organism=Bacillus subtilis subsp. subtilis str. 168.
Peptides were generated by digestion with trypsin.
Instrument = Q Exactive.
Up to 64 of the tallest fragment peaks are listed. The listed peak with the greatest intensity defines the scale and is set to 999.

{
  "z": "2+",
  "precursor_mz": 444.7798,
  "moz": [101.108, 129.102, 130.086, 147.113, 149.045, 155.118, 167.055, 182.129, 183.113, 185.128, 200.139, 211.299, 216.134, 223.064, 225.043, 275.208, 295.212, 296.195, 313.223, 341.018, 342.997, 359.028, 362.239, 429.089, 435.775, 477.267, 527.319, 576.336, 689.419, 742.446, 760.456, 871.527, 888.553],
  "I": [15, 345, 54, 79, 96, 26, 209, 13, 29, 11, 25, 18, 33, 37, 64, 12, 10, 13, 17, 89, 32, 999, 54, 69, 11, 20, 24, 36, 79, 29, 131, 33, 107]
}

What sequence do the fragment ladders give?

The precursor ion (m/z 444.7798, charge 2+) has a neutral mass of 887.545 Da.

Stepping through the y ions from the C-terminus, beginning from water plus a proton (19.018):
y1 147.113: +128.095 = K
y2 275.208: +128.095 = K
y3 362.239: +87.031 = S
y4 477.267: +115.028 = D
y5 576.336: +99.069 = V
y6 689.419: +113.083 = L/I
y7 760.456: +71.037 = A
Whole peptide (MH+) minus the last y ion: 128.10 = K

Reading from the N-terminal end, the b series starts at a proton (1.007):
b2 200.139: +199.132 = possibly A + K (order not shown)
b3 313.223: +113.084 = L/I
b5 527.319: +214.096 = possibly D + V (order not shown)
b7 742.446: +215.127 = possibly K + S (order not shown)
Subtracting water and the last b ion from MH+: 128.10 = K

KAIVDSKK is the matched peptide, and its calculated mass is 887.544 Da. The mass differences alone cannot distinguish L from I.

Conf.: 99%
Marked peaks: y1 (147.113) | y2 (275.208) | y3 (362.239) | y4 (477.267) | y5 (576.336) | y6 (689.419) | y7 (760.456) | b2 (200.139) | b3 (313.223) | b5 (527.319) | b7 (742.446) | y1-H2O (129.102) | y1-NH3 (130.086) | b2-H2O (182.129) | b2-NH3 (183.113) | b3-H2O (295.212) | b3-NH3 (296.195) | a1 (101.108) | precursor-H2O++ (435.775) | precursor (888.553)